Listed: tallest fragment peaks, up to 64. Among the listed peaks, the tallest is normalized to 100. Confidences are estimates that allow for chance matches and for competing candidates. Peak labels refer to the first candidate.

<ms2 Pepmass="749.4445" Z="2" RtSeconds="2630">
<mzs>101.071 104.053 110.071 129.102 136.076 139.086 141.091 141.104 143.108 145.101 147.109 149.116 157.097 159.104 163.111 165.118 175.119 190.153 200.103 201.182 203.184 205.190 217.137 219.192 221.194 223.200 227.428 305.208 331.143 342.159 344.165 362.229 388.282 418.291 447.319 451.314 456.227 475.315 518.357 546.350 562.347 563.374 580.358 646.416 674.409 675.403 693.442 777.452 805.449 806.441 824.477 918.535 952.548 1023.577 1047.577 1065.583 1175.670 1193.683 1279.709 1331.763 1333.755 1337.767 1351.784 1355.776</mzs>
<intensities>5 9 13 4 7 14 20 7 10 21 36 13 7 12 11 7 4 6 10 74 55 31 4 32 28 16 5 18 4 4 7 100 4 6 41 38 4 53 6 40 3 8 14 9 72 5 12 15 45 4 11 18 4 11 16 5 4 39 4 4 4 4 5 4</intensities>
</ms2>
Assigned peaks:
mz,ion
451.31,y1+
580.36,y2+
693.44,y3+
824.48,y4+
952.55,y5+
1023.58,y6+
362.23,b1+
475.32,b2+
546.35,b3+
674.41,b4+
805.45,b5+
918.54,b6+
1047.58,b7+
562.35,y2-H2O+
447.32,a2+
518.36,a3+
646.42,a4+
777.45,a5+
200.10,int(AQ)
331.14,int(AQM)
101.07,immonium Q
104.05,immonium M
Peptide matches:
- [+304.2054]-GIAQMLEK[+304.2054]	firm
Mods: an iTRAQ 8-plex tag on the N-terminus and an iTRAQ 8-plex tag on K8
Elemental formula: C52[13C]14H116N16[15N]2O18S
Error: -6.8 ppm
Explained intensity: 49%
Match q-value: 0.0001
Order not shown by the fragments: none

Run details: Biological source: Capra hircus. Conditions of this sample: strain: Anhui white goat; material: ovary; itraq mix: prepubertal and pubertal ovaries. Proteins were digested with trypsin. Acquired on Q Exactive HF.